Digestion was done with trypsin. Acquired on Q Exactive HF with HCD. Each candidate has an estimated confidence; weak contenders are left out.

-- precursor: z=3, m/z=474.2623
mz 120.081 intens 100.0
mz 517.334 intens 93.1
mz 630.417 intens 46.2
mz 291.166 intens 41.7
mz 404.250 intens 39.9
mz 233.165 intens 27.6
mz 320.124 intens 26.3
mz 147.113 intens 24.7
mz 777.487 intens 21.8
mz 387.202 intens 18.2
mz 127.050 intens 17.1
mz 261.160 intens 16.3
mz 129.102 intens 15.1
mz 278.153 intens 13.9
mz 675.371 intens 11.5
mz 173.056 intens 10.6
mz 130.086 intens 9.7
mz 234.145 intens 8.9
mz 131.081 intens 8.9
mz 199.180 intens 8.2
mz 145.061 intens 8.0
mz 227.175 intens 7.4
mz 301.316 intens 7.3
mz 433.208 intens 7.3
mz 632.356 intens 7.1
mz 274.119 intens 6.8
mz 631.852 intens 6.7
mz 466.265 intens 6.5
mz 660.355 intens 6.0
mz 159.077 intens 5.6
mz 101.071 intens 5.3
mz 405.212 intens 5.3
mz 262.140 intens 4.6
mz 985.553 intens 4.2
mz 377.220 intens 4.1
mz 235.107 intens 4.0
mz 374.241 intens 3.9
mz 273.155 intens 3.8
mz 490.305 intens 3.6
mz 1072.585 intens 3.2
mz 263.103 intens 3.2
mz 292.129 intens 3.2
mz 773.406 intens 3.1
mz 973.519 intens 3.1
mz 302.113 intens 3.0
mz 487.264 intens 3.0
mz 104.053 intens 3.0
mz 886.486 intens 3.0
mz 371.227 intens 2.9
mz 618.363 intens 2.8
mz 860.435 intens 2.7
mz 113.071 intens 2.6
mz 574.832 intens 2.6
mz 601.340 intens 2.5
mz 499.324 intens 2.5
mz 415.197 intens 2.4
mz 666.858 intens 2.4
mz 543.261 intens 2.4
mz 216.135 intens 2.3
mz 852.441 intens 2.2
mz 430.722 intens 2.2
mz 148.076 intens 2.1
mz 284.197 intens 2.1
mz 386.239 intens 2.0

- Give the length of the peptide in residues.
  12 residues in total.

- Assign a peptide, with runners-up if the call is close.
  {"ASNNRLFQLVMK": "99%"}

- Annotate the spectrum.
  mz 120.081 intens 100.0 immonium F
mz 517.334 intens 93.1 n/a
mz 630.417 intens 46.2 n/a
mz 291.166 intens 41.7 n/a
mz 404.250 intens 39.9 n/a
mz 233.165 intens 27.6 n/a
mz 320.124 intens 26.3 n/a
mz 147.113 intens 24.7 y1
mz 777.487 intens 21.8 n/a
mz 387.202 intens 18.2 n/a
mz 127.050 intens 17.1 n/a
mz 261.160 intens 16.3 n/a
mz 129.102 intens 15.1 y1-H2O
mz 278.153 intens 13.9 y2
mz 675.371 intens 11.5 y11++
mz 173.056 intens 10.6 n/a
mz 130.086 intens 9.7 y1-NH3
mz 234.145 intens 8.9 n/a
mz 131.081 intens 8.9 a2
mz 199.180 intens 8.2 n/a
mz 145.061 intens 8.0 n/a
mz 227.175 intens 7.4 n/a
mz 301.316 intens 7.3 n/a
mz 433.208 intens 7.3 n/a
mz 632.356 intens 7.1 y10++ isotope
mz 274.119 intens 6.8 n/a
mz 631.852 intens 6.7 y10++
mz 466.265 intens 6.5 n/a
mz 660.355 intens 6.0 n/a
mz 159.077 intens 5.6 b2
mz 101.071 intens 5.3 immonium Q
mz 405.212 intens 5.3 n/a
mz 262.140 intens 4.6 n/a
mz 985.553 intens 4.2 n/a
mz 377.220 intens 4.1 y3
mz 235.107 intens 4.0 n/a
mz 374.241 intens 3.9 n/a
mz 273.155 intens 3.8 n/a
mz 490.305 intens 3.6 y4
mz 1072.585 intens 3.2 n/a
mz 263.103 intens 3.2 n/a
mz 292.129 intens 3.2 n/a
mz 773.406 intens 3.1 n/a
mz 973.519 intens 3.1 n/a
mz 302.113 intens 3.0 n/a
mz 487.264 intens 3.0 n/a
mz 104.053 intens 3.0 immonium M
mz 886.486 intens 3.0 n/a
mz 371.227 intens 2.9 n/a
mz 618.363 intens 2.8 y5
mz 860.435 intens 2.7 n/a
mz 113.071 intens 2.6 n/a
mz 574.832 intens 2.6 y9++
mz 601.340 intens 2.5 y5-NH3
mz 499.324 intens 2.5 n/a
mz 415.197 intens 2.4 n/a
mz 666.858 intens 2.4 y11-NH3++
mz 543.261 intens 2.4 b5
mz 216.135 intens 2.3 n/a
mz 852.441 intens 2.2 n/a
mz 430.722 intens 2.2 n/a
mz 148.076 intens 2.1 n/a
mz 284.197 intens 2.1 n/a
mz 386.239 intens 2.0 n/a

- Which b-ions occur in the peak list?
  b2 and b5.